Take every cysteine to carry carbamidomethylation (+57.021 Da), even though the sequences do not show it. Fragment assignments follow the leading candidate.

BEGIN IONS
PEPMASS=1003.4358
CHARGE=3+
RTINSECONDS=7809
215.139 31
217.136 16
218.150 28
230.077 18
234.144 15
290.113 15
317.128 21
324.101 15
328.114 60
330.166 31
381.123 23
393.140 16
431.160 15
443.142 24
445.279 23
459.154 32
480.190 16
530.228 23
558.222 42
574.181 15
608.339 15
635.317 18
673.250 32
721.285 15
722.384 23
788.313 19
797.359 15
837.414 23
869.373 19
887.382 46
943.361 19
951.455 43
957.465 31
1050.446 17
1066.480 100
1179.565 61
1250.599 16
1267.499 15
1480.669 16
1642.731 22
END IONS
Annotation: 218.150 [y(2) +AK], 445.279 [y(4) +NL], 608.339 [y(5) +Y], 722.384 [y(6) +N], 837.414 [y(7) +D], 951.455 [y(8) +N], 1066.480 [y(9) +D], 1179.565 [y(10) +L], 1250.599 [y(11) +A], 1642.731 [y(14) +YDN], 215.139 [b(2) +TL], 330.166 [b(3) +D], 788.313 [b(7)], 887.382 [b(8) +V], 1050.446 [b(9) +Y], 1267.499 [b(11) +CG], 869.373 [b(8)-H2O], 230.077 [internal DN], 317.128 [internal CGV], 324.101 [internal YC], 328.114 [internal DPD], 381.123 [internal YCG], 393.140 [internal YDN], 443.142 [internal DPDD], 459.154 [internal PDDM], 480.190 [internal VYCG], 558.222 [internal PDDMV], 721.285 [internal PDDMVY]
Sequence: TLDPDDMVYCGVYDNALDNDNYNLAK
Reliability: almost certain
Elemental formula: C128H190N32O48S2; Theoretical neutral mass: 3007.2852 Da; Error: +0.1 ppm; Intensity explained: 78%; Backbone bonds with an ion: 16 of 25; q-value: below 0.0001; Residues the ladder does not order: T1-L2, P4-M7, C10-G11, Y13-N15, N23-L24, A25-K26

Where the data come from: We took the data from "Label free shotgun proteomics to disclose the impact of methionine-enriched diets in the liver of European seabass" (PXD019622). The biological source of the sample is Dicentrarchus labrax. Proteins were cut into peptides with trypsin. Instrument of acquisition: Q Exactive.